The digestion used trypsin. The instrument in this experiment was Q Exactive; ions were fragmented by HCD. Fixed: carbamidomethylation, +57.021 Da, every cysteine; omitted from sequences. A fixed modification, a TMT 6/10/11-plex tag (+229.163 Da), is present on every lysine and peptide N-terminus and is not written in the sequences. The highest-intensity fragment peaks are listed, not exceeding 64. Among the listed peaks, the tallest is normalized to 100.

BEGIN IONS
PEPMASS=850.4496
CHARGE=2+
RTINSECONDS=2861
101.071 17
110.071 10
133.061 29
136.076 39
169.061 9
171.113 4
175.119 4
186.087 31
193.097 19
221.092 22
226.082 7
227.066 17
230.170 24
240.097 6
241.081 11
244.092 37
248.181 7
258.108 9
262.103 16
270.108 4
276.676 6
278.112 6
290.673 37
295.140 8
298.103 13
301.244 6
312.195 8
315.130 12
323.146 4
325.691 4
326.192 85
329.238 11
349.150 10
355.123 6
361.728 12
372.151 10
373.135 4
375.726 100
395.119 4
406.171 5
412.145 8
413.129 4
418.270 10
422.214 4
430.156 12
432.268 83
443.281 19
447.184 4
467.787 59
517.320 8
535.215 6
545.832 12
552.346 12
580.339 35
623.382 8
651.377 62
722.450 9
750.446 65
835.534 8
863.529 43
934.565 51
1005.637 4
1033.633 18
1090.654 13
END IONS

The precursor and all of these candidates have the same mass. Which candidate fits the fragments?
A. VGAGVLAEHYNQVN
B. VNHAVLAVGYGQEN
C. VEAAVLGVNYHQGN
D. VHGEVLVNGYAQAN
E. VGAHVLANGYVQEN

VNHAVLAVGYGQEN, candidate B.

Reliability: secure
Peaks accounted for: 133.061: y1, 262.103: y2, 447.184: y4, 329.238: b1, 443.281: b2, 580.339: b3, 651.377: b4, 750.446: b5, 863.529: b6, 934.565: b7, 467.787: b7^2+, 1033.633: b8, 517.320: b8^2+, 1090.654: b9, 545.832: b9^2+, 244.092: y2-18, 372.151: y3-18, 373.135: y3-17, 430.156: y4-17, 301.244: a1, 552.346: a3, 623.382: a4, 722.450: a5, 835.534: a6, 1005.637: a8, 171.113: internal-AV, 186.087: internal-GQ, 193.097: internal-GY-28, 221.092: internal-GY, 240.097: internal-QE-18, 258.108: internal-QE, 278.112: internal-GYG, 315.130: internal-GQE, 323.146: internal-NHA, 349.150: internal-YGQ, 406.171: internal-GYGQ, 422.214: internal-NHAV, 101.071: Q immonium, 110.071: H immonium, 136.076: Y immonium, 230.170: whole tag